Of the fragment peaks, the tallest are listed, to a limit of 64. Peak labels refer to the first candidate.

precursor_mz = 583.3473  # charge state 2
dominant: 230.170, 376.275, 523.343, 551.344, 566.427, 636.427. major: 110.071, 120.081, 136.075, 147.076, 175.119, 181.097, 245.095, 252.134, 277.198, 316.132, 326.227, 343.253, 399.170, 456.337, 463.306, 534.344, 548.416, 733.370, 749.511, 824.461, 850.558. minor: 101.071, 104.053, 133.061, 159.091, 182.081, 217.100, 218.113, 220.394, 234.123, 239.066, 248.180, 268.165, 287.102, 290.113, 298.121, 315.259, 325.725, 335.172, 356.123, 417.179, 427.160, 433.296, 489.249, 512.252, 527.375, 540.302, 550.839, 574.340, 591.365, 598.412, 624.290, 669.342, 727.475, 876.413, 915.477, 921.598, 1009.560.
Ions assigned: y1 +K(tmt) 376.28 | y2 +F 523.34 | y3 +L 636.43 | y4 +I 749.51 | y5 +T 850.56 | y6 +A 921.60 | b2 +M(ox)P 245.10 | b3 +A 316.13 | b4 +T 417.18 | b2-64 181.10 | b3-64 252.13 | b3-18 298.12 | b4-18 399.17 | b5-18 512.25 | a2 217.10 | precursor-64(2+) 551.34 | precursor-18(2+) 574.34 | Imm-M 104.05 | Imm-F 120.08 | intact tag 230.17
Candidate: M(ox)PATILFK(tmt)
Confidence: 0.98
Elemental formula: C52[13C]4H93N10[15N]O13S | Theoretical neutral mass: 1164.6780 Da | Precursor error: +1.8 ppm | Bond coverage: 6 of 7 | Organism: Oceanidesulfovibrio marinus

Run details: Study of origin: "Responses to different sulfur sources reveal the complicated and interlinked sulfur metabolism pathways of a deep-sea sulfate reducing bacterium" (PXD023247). The specimen is from Oceanidesulfovibrio marinus. Recorded for this sample: run type: fraction series; strain: CS1; material: cells. The peptides come from proteins digested with trypsin. The mass spectrometer used was Q Exactive Plus, with HCD as the fragmentation method.